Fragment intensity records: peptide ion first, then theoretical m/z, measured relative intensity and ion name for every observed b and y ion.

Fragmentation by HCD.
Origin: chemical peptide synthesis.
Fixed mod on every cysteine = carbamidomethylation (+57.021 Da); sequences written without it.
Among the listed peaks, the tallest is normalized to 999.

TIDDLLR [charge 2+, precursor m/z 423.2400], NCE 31
175.119/237 = y1
215.139/139 = b2
288.203/55 = y2
316.174/4 = y5^2+
330.166/16 = b3
372.716/15 = y6^2+
401.287/119 = y3
516.314/132 = y4
631.341/999 = y5
744.425/67 = y6

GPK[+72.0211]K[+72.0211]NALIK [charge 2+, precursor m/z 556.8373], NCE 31
147.113/999 = y1
155.081/404 = b2
260.197/391 = y2
355.198/572 = b3
370.701/103 = b6^2+
373.281/131 = y3
444.318/120 = y4
479.800/138 = y7^2+
528.327/299 = y8^2+
555.314/146 = b4
558.361/259 = y5
669.357/91 = b5
740.394/240 = b6
758.477/485 = y6
958.593/237 = y7
966.562/40 = b8

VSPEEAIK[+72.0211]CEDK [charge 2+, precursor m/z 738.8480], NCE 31
147.113/999 = y1
187.108/955 = b2
262.140/481 = y2
284.160/109 = b3
391.182/404 = y3
413.203/56 = b4
432.710/10 = y6^2+
532.750/6 = y8^2+
542.246/68 = b5
543.760/61 = b9^2+
608.282/43 = b10^2+
613.283/89 = b6
645.798/36 = y10^2+
665.795/349 = b11^2+
726.367/90 = b7
864.413/19 = y6
926.483/55 = b8
935.450/76 = y7
1086.514/130 = b9
1215.556/14 = b10
1377.620/27 = y11

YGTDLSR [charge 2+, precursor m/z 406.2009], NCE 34
175.119/388 = y1
221.092/164 = b2
262.151/175 = y2
322.140/13 = b3
375.235/661 = y3
490.262/300 = y4
591.310/336 = y5
648.331/999 = y6

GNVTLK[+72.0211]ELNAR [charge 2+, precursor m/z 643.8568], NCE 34
172.072/599 = b2
175.119/200 = y1
246.156/74 = y2
271.140/144 = b3
360.199/168 = y3
372.188/124 = b4
401.725/51 = y6^2+
458.267/59 = y7^2+
473.283/252 = y4
485.272/22 = b5
508.790/21 = y8^2+
602.326/527 = y5
685.388/25 = b6
802.442/979 = y6
915.526/636 = y7
1016.573/999 = y8
1115.642/103 = y9

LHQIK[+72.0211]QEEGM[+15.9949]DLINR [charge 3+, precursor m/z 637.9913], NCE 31
175.119/959 = y1
251.150/999 = b2
289.162/501 = y2
346.708/284 = b5^2+
379.209/829 = b3
389.200/100 = y6^2+
402.246/871 = y3
410.737/157 = b6^2+
475.259/181 = b7^2+
482.232/28 = y8^2+
492.293/94 = b4
515.330/562 = y4
539.780/167 = b8^2+
568.291/48 = b9^2+
630.357/814 = y5
692.409/301 = b5
699.322/45 = b11^2+
767.383/59 = y12^2+
777.392/251 = y6
820.468/382 = b6
834.414/518 = y7
899.941/79 = y14^2+
949.510/323 = b7
963.456/415 = y8
1092.499/35 = y9
1135.574/214 = b9
1220.558/44 = y10

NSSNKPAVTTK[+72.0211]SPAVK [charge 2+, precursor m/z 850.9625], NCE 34
147.113/66 = y1
202.082/215 = b2
246.181/80 = y2
289.114/45 = b3
317.218/22 = y3
403.157/65 = b4
414.271/339 = y4
501.303/151 = y5
531.252/40 = b5
585.840/16 = y11^2+
628.305/18 = b6
644.331/17 = b12^2+
649.888/42 = y12^2+
699.342/33 = b7
701.419/41 = y6
750.425/20 = y14^2+
793.941/13 = y15^2+
798.410/52 = b8
802.467/69 = y7
899.458/24 = b9
903.515/173 = y8
1000.506/18 = b10
1002.583/70 = y9
1073.620/86 = y10
1170.673/999 = y11
1200.622/20 = b11
1287.654/58 = b12
1298.768/46 = y12
1412.811/24 = y13
1554.812/15 = b15

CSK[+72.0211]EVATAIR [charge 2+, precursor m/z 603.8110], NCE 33
175.119/163 = y1
288.203/52 = y2
359.240/130 = y3
460.288/260 = y4
480.280/56 = y8^2+
523.796/10 = y9^2+
531.325/727 = y5
630.393/769 = y6
759.436/999 = y7
959.552/553 = y8
1046.584/233 = y9

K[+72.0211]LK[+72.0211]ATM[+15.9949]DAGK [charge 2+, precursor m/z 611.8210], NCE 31
147.113/166 = y1
204.134/255 = y2
269.121/2 = y5^2+
275.171/239 = y3
314.207/436 = b2
390.198/135 = y4
417.225/28 = b6^2+
455.221/130 = y8^2+
474.739/31 = b7^2+
510.258/6 = b8^2+
511.763/116 = y9^2+
514.324/523 = b3
537.234/138 = y5
585.361/72 = b4
638.281/401 = y6
686.408/28 = b5
709.319/760 = y7
833.444/13 = b6
909.435/999 = y8
948.471/47 = b7
1022.519/238 = y9
1076.529/10 = b9

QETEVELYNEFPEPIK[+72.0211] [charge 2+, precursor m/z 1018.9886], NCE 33
258.108/371 = b2
359.156/200 = b3
488.199/209 = b4
655.366/999 = y5
802.435/325 = y6
931.477/147 = y7
1045.520/258 = y8
1208.583/373 = y9
1321.667/287 = y10
1450.710/481 = y11
1549.778/197 = y12

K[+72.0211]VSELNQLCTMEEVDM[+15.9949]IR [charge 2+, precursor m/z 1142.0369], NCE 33
175.119/999 = y1
288.203/241 = y2
300.192/467 = b2
387.224/136 = b3
907.419/841 = y7

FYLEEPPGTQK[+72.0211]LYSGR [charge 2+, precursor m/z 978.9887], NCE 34
175.119/211 = y1
232.140/36 = y2
311.139/386 = b2
319.172/66 = y3
424.223/86 = b3
482.236/72 = y4
553.266/35 = b4
589.812/202 = y10^2+
595.320/48 = y5
638.338/627 = y11^2+
795.436/70 = y6
923.495/39 = y7
1024.542/27 = y8
1081.564/77 = y9
1178.616/284 = y10
1275.669/999 = y11
1404.712/109 = y12
1533.754/70 = y13
1646.838/31 = y14